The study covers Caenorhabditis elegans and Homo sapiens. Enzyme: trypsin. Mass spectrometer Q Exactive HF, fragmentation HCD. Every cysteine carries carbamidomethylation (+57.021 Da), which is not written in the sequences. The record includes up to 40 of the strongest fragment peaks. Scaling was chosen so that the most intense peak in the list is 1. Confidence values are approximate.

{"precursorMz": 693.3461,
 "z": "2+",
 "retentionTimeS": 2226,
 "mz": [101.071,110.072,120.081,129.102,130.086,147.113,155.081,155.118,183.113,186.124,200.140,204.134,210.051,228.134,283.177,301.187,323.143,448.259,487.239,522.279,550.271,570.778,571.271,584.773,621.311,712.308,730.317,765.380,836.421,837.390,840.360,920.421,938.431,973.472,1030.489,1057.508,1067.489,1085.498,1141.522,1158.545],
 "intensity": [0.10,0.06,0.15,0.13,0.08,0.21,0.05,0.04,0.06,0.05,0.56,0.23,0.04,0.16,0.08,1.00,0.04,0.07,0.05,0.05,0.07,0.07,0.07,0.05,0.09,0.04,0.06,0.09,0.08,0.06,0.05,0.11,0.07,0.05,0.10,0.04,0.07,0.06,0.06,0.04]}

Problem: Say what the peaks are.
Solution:
y3: 301.187
a2: 200.140
y2: 204.134
y1: 147.113
b2: 228.134
Imm-F: 120.081
y1-18: 129.102
b9-18: 920.421
y10: 1030.489
Imm-Q: 101.071
b6: 621.311
y7: 765.380
y1-17: 130.086
y8: 836.421
y3-18: 283.177
b9: 938.431
b10-18: 1067.489
y4: 448.259
y11-17^2: 571.271
b5: 550.271
y11-18^2: 570.778
Imm-H: 110.072
b10: 1085.498
b8: 837.390
y11-17: 1141.522
a5: 522.279
internal PG: 155.081
y9^2: 487.239
y2-18: 186.124
y9: 973.472
y11: 1158.545
a10: 1057.508

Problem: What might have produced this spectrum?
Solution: NIQGHASETFPGK (0.99)

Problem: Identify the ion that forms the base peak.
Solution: Ion y3 is the peak at m/z 301.187: the last 3 residues (PGK), charge 1+.

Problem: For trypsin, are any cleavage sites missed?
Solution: No, none.

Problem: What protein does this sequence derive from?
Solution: long-chain-fatty-acid--CoA ligase (acs-4, Q20121, Caenorhabditis elegans), residues 80 to 92.